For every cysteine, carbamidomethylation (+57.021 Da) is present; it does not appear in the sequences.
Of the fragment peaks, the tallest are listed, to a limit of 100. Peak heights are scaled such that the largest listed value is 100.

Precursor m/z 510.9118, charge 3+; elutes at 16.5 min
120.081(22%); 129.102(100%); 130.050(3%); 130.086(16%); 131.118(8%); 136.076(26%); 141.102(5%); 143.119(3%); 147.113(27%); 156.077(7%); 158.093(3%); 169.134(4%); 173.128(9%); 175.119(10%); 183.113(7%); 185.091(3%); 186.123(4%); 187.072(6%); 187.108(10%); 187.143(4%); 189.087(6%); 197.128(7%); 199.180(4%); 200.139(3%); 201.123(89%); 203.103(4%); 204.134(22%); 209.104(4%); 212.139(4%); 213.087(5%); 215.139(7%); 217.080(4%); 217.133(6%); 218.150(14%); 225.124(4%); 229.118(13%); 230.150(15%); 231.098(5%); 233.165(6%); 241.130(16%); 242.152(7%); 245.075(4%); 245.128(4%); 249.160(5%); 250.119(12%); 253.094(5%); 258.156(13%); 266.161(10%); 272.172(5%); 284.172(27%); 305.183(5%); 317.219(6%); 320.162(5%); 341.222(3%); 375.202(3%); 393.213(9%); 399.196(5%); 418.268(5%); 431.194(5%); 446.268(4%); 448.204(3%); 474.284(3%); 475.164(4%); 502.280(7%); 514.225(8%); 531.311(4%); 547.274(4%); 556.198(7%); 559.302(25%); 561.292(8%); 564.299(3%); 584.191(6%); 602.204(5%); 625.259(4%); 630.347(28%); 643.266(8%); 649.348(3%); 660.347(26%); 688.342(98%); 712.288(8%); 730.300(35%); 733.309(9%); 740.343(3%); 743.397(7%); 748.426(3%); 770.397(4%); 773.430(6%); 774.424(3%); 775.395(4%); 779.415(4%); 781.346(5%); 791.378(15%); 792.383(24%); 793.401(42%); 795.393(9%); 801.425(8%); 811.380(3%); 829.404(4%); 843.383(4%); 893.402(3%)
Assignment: TRPFGEISEDDHK - 99%
PTMs: none
Calculated mass: 1529.7110 Da
Precursor mass error: +1.7 ppm
Cleavages seen: 10 of 12
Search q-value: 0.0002
Stretches of unproven order: T1-R2, P3-F4
Annotation: 120.081: immonium F | 129.102: y1-H2O+ | 130.086: y1-NH3+ | 147.113: y1+ | 241.130: b2-NH3+ | 258.156: b2+ | 266.161: y2-H2O+ | 284.172: y2+ | 399.196: y3+ | 431.194: int(PFGE) | 474.284: a4+ | 502.280: b4+ | 514.225: y4+ | 559.302: b5+ | 625.259: y5-H2O+ | 643.266: y5+ | 660.347: a6+ | 688.342: b6+ | 712.288: y6-H2O+ | 730.300: y6+ | 773.430: a7+ | 801.425: b7+ | 843.383: y7+

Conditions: The protein sample was treated with trypsin for digestion. Note that the data were acquired on Q Exactive HF with HCD fragmentation.